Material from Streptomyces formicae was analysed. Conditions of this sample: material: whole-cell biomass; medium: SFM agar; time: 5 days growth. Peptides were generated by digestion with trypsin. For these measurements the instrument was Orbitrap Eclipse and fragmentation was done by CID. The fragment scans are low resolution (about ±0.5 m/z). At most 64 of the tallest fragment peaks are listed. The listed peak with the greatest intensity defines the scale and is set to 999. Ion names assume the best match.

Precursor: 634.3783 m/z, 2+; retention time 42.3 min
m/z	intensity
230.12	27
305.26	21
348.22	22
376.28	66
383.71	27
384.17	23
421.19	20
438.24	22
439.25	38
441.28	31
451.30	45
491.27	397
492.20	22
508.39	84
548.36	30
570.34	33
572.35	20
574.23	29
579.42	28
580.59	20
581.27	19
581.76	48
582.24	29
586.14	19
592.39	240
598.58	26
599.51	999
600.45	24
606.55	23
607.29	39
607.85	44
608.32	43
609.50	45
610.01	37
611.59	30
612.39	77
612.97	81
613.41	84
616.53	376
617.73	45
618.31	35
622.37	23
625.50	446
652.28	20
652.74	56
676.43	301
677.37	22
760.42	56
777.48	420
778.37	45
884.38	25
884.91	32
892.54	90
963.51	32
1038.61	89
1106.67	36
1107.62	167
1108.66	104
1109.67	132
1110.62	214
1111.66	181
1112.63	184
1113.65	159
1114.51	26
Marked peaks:
m/z 348.22: a1+
m/z 376.28: b1+
m/z 451.30: y1+
m/z 491.27: b2+
m/z 492.20: b2+ M+1
m/z 508.39: y2+
m/z 579.42: y3+
m/z 592.39: b3+
m/z 625.50: prec-H2O++
m/z 676.43: y4+
m/z 677.37: y4+ M+1
m/z 760.42: b5+
m/z 777.48: y5+
m/z 778.37: y5+ M+1
m/z 892.54: y6+
Leading candidate: (+304.21)-ADTPAGK(+304.21)
Certainty: 99%
Molecular formula: C43[13C]14H96N10[15N]4O17; Precursor mass error: -0.7 ppm; Cleavages seen: 6 of 6; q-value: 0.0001; Stretches of unproven order: none